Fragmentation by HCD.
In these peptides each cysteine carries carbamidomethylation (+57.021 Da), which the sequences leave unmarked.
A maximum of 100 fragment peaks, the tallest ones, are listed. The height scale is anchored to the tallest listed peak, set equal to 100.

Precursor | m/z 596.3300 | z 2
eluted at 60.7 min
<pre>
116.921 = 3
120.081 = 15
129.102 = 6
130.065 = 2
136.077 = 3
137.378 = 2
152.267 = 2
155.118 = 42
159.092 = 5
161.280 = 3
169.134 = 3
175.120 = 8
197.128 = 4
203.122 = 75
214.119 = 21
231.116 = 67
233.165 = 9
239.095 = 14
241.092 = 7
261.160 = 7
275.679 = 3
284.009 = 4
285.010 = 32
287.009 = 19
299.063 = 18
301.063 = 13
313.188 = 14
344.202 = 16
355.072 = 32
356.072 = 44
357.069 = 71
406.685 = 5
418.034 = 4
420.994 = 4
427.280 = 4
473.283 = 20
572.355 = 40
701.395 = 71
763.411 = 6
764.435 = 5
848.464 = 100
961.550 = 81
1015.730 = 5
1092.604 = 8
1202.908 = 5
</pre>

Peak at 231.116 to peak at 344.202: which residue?
The difference is 113.086, which corresponds to leucine or isoleucine (L/I), residue mass 113.084.

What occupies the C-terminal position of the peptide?
R, that is, arginine.

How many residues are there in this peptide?
10 residues long.

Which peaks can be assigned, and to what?
- y(7), 848.464
- y(8), 961.550
- a(2), 203.122
- y(6), 701.395
- b(2), 231.116
- y(5), 572.355
- y(4), 473.283
- b(3), 344.202
- imm. F, 120.081
- internal-LF-CO, 233.165
- y(1), 175.120
- internal-LF, 261.160

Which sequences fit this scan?
VMLFEVANLR - 90%

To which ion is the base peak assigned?
m/z 848.464 is y(7): the last 7 residues (FEVANLR), charge 1+.

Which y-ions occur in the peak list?
y1, y4, y5, y6, y7 and y8.

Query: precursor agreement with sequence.
The error is -2.3 ppm, given a calculated m/z of 596.3314.

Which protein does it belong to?
Synaptic vesicle membrane protein VAT-1 homolog-like (VAT1L, Q9HCJ6), residues 170 to 179.